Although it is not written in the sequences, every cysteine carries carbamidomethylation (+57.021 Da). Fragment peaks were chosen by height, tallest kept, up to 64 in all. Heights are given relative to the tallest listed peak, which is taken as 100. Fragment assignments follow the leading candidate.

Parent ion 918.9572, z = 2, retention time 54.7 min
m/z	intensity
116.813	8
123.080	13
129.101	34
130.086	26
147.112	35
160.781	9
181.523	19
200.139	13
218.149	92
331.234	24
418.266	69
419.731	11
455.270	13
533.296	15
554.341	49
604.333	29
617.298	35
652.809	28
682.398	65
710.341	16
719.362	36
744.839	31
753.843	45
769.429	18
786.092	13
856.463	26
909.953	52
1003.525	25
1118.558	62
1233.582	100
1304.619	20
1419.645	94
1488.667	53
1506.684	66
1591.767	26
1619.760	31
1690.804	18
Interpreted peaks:
y1: 147.11
y2: 218.15
y3: 331.23
y4: 418.27
y5: 533.30
y6: 604.33
y7: 719.36
b4: 455.27
b5: 554.34
b6: 682.40
b7: 769.43
b8: 856.46
b9: 1003.53
b10: 1118.56
b11: 1233.58
b11++: 617.30
b12: 1304.62
b12++: 652.81
b13: 1419.65
b14: 1506.68
b14++: 753.84
b15: 1619.76
b16: 1690.80
y1-H2O: 129.10
y1-NH3: 130.09
y2-H2O: 200.14
b8-H2O++: 419.73
b14-H2O: 1488.67
b14-H2O++: 744.84
a15: 1591.77
parent-H2O++: 909.95
Plausible peptides:
1. RLNAVQSSFDDADSIAK - firm, 99%
Modifications: none; Formula: C77H125N23O29; Calculated mass: 1835.9014 Da; Precursor mass error: -0.8 ppm; Source protein: NAD(P)-binding domain-containing protein (KIW84_075688, A0A9D4ZZT6); Position in protein: 165-181; Precursor neutral mass: 1835.900 Da; Order not shown by the fragments: R1-A4

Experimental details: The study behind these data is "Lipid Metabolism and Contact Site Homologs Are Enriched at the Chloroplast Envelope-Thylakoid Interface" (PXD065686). The sample is from Lathyrus oleraceus. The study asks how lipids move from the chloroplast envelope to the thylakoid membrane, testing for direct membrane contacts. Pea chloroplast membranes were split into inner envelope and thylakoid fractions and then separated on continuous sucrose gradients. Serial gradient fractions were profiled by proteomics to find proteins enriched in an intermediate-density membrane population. Experimental condition: material: chloroplast membrane fraction; extract: sucrose gradient membrane fraction, in-gel tryptic digest. Protein cleavage by trypsin. MS/MS acquired on Orbitrap Eclipse.